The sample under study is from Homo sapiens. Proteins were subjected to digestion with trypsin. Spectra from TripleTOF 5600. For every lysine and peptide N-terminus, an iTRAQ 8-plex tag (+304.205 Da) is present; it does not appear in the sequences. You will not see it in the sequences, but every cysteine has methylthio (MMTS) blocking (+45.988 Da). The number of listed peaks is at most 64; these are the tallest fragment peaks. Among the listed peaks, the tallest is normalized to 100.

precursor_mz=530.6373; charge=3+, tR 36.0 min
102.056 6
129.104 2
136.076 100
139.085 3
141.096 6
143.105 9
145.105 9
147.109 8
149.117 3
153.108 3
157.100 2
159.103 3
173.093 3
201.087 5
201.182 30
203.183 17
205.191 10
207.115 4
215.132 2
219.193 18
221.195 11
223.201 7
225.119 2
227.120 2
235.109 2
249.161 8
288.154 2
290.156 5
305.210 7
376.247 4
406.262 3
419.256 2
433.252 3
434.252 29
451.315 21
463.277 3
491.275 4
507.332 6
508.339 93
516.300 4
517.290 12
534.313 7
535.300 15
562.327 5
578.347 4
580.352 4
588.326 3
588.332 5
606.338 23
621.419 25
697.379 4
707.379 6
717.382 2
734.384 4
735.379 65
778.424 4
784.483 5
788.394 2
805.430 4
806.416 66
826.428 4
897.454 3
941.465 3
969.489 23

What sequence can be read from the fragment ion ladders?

For precursor m/z 530.6373 and charge 3+: neutral mass 1588.890 Da.

y ladder as read from the C-terminus, with water plus a proton (19.018) as the base:
y1 451.315: +432.297 = K(+304.21)
y2 508.339: +57.024 = G
y3 621.419: +113.080 = L/I
y4 784.483: +163.064 = Y
Last y -> MH+ (whole peptide): 805.41 = a stretch of undetermined residues

We read the b series from the N-terminus, starting from a proton (1.007):
b1 434.252: +433.245 = E with the terminal +304.21
b2 535.300: +101.048 = T
b3 606.338: +71.038 = A
b4 735.379: +129.041 = E
b5 806.416: +71.037 = A
b6 969.489: +163.073 = Y
Last b -> MH+ - H2O (whole peptide): 602.40 = a stretch of undetermined residues

Match: ETAEAYLGK, calculated mass 1588.892 Da. The ladders do not distinguish L from I.

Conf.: 99%
Labelled peaks: Imm-E at 102.056, Imm-Y at 136.076, int TA at 173.093, int AE at 201.087, int AY at 235.109, intact tag at 305.210, a1 at 406.262, b1 at 434.252, y1 at 451.315, y2 at 508.339, b2-H2O at 517.290, b2 at 535.300, a3 at 578.347, b3-H2O at 588.332, b3 at 606.338, y3 at 621.419, b4 at 735.379, a5 at 778.424, y4 at 784.483, b5-H2O at 788.394, b5 at 806.416, b6 at 969.489